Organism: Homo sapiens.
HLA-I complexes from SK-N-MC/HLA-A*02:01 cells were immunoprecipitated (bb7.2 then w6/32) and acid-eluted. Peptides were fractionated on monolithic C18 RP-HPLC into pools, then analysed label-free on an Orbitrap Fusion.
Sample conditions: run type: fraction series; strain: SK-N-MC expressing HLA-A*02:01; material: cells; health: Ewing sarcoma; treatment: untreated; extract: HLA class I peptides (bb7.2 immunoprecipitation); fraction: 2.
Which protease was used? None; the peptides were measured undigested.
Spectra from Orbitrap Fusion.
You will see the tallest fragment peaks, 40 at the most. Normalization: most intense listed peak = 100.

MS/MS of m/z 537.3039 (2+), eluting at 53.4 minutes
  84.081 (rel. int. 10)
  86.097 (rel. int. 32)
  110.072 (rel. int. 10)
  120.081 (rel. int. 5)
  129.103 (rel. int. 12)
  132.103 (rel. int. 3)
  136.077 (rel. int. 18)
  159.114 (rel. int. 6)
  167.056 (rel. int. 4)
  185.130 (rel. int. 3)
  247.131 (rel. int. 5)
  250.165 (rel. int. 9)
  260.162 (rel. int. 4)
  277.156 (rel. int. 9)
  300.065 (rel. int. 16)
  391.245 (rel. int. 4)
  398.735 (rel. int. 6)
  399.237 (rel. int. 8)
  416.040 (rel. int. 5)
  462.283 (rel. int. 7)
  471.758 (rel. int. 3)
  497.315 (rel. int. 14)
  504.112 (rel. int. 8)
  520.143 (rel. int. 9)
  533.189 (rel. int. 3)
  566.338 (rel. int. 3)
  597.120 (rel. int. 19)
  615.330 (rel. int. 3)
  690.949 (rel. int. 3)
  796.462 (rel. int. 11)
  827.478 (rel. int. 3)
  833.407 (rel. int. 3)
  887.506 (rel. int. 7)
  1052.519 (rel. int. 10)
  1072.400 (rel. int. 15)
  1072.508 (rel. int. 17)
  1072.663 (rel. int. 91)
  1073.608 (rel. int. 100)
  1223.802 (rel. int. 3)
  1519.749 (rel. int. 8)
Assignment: SVHKYIVDL
ID confidence: 0.98
Modified residues: none; Elemental formula: C50H80N12O14; Mass error: +1.4 ppm; Share of listed intensity explained: 39%; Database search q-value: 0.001
Matched peaks:
132.103	y1
247.131	y2
887.506	y7
615.330	b5
827.478	b7
471.758	b8++
159.114	a2
1073.608	prec
84.081	Imm-K-NH3
86.097	Imm-L/I
110.072	Imm-H
136.077	Imm-Y